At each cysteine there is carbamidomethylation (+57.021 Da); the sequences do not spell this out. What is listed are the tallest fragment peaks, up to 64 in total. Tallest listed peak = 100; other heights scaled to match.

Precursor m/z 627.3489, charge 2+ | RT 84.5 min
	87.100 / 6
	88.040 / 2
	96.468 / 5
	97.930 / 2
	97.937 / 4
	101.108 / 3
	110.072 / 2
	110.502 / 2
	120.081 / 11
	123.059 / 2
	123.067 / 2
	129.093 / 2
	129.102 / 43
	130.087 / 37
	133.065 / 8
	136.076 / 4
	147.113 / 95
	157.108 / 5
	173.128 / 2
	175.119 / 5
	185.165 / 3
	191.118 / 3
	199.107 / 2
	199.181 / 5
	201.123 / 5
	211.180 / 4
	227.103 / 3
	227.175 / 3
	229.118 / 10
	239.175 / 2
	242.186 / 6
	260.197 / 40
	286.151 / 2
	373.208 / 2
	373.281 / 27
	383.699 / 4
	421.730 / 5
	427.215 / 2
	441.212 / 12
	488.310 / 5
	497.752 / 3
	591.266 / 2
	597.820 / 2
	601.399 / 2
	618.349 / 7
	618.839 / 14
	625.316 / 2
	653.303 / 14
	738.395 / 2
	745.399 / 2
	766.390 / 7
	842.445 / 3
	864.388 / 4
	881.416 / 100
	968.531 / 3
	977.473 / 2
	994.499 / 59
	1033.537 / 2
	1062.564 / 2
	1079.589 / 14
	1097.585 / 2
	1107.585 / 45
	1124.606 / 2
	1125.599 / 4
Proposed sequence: REYGFLDLLK 99%
Theoretical neutral mass: 1252.6816 Da
Bonds covered: 7 of 9
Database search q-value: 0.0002
Observed mass: 1252.683 Da
Order not shown by the fragments: Y3-F5
Explained peaks: 88.040 = Imm-D, 101.108 = Imm-K, 120.081 = Imm-F, 129.102 = y(1)-H2O, 130.087 = y(1)-NH3, 136.076 = Imm-Y, 147.113 = y(1), 199.181 = internal LL-CO, 201.123 = internal LD-CO, 227.175 = internal LL, 229.118 = internal LD, 242.186 = y(2)-H2O, 260.197 = y(2), 286.151 = b(2), 373.281 = y(3), 383.699 = b(6)^2+, 441.212 = b(7)^2+, 488.310 = y(4), 497.752 = b(8)^2+, 601.399 = y(5), 618.349 = precursor-H2O^2+, 618.839 = precursor-NH3^2+, 653.303 = b(5), 738.395 = a(6), 766.390 = b(6), 864.388 = b(7)-NH3, 881.416 = b(7), 977.473 = b(8)-NH3, 994.499 = b(8), 1079.589 = y(9)-H2O, 1097.585 = y(9), 1107.585 = b(9)

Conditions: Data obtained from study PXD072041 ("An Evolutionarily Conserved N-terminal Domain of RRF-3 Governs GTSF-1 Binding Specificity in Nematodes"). Organisms in this study: Caenorhabditis briggsae and Pristionchus pacificus. Conditions of this sample: material: whole animals (gravid adults); genotype: wild type; treatment: IgG control (rabbit IgG); time: adult; extract: immunoprecipitation. Digest: trypsin. The instrument in this experiment was Q Exactive Plus; ions were fragmented by HCD.